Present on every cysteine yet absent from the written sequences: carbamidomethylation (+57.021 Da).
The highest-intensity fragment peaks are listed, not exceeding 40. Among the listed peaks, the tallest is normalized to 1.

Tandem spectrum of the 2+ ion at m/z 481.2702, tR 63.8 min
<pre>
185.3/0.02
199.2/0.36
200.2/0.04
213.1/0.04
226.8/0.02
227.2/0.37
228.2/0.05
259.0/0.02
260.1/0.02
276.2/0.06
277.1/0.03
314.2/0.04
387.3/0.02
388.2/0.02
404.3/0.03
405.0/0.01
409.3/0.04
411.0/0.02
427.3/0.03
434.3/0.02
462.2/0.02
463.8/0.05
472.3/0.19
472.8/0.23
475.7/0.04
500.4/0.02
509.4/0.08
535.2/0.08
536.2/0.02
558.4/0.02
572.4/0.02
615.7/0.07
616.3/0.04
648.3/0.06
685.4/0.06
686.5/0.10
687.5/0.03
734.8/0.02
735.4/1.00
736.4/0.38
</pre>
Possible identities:
- LISLMQEK (99%)
PTMs: none
Molecular formula: C42H76N10O13S
Precursor error: -5.8 ppm
Backbone bonds with an ion: 5 of 7
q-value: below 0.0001
Protein: RNA helicase (AB1Y20_017704, A0AB34JP82)
Residues: 345-352
Taxon: Prymnesium parvum
Residues whose order the peaks leave open: E7-K8
Assigned peaks: 199.2 -> a2 | 227.2 -> b2 | 276.2 -> y2 | 314.2 -> b3 | 404.3 -> y3 | 409.3 -> b4-H2O | 427.3 -> b4 | 472.3 -> parent-H2O++ | 535.2 -> y4 | 536.2 -> y4 isotope | 558.4 -> b5 | 648.3 -> y5 | 686.5 -> b6 | 687.5 -> b6 isotope | 735.4 -> y6 | 736.4 -> y6 isotope

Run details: The biological material was derived from Prymnesium parvum. Sample conditions: strain: 12B1; material: lyophilized cell pellet; extract: tryptic peptides (urea/SDS lysate). Cleaved with trypsin. Instrument = Orbitrap Fusion; fragmentation = CID. Fragment m/z values are accurate only to about 0.5.